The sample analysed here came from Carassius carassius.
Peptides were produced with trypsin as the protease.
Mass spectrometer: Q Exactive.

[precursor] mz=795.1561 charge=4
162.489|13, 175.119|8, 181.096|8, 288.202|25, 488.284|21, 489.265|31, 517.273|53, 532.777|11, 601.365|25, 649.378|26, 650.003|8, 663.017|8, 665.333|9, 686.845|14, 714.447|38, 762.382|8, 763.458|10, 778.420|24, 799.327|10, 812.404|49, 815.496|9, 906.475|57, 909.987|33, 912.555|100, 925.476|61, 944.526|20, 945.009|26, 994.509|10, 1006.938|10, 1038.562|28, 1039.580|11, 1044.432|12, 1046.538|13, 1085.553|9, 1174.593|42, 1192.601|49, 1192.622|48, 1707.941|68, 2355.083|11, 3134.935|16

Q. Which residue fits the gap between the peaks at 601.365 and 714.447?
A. The residue mass of leucine or isoleucine (L/I) is 113.084, which matches the gap of 113.082.

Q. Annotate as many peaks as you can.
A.
| m/z | ion |
|---|---|
| 175.12 | y1 +R |
| 288.20 | y2 +L |
| 488.28 | y4 +AE |
| 601.37 | y5 +L |
| 714.45 | y6 +L |
| 815.50 | y7 +T |
| 912.56 | y8 +P |
| 1707.94 | y15 |
| 649.38 | b5 |
| 778.42 | b6 +E |
| 906.48 | b7 +Q |
| 489.27 | b8^2 +A |
| 532.78 | b9^2 +S |
| 1192.60 | b10 +Q |
| 944.53 | y17-98^2 |
| 1046.54 | b9-18 |
| 1174.59 | b10-18 |
| 686.85 | b12-98^2 |

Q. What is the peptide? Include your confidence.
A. LRLEHEQASQPT(+79.97)PEKAQQNPTLLAELR - high, 99%

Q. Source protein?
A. Dystrobrevin (LOC113060495, A0A6P6LKW9, Carassius auratus), residues 428 to 454 (shared; other genes: 2).

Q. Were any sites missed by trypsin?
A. The peptide has 2, after R2 and K15.